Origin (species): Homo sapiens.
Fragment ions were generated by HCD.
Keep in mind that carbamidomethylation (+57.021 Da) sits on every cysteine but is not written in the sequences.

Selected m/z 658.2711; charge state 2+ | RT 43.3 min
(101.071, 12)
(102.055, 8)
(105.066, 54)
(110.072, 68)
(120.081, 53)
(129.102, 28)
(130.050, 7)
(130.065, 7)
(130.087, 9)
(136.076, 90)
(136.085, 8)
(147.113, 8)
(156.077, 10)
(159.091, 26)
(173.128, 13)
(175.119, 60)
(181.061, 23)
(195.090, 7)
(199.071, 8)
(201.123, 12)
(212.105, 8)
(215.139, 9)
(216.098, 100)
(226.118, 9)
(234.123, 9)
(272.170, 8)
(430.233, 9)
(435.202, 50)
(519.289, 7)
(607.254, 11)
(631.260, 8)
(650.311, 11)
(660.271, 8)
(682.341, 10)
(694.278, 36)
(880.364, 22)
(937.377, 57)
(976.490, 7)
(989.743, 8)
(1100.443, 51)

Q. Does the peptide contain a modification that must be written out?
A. Yep: deamidation on N8.

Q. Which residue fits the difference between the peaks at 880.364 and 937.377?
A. Spacing 57.013 -> glycine (G), residue mass 57.021.

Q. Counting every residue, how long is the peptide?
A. Residue count: 11.

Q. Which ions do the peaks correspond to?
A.
* 101.071 = Q immonium
* 102.055 = E immonium
* 136.076 = Y immonium
* 159.091 = W immonium
* 175.119 = y1
* 199.071 = b2-NH3
* 216.098 = b2
* 435.202 = y3
* 607.254 = y5
* 694.278 = y6
* 880.364 = y7
* 937.377 = y8
* 1100.443 = y9

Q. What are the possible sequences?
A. SQYGWSGN(+0.98)MER (confidence 99%)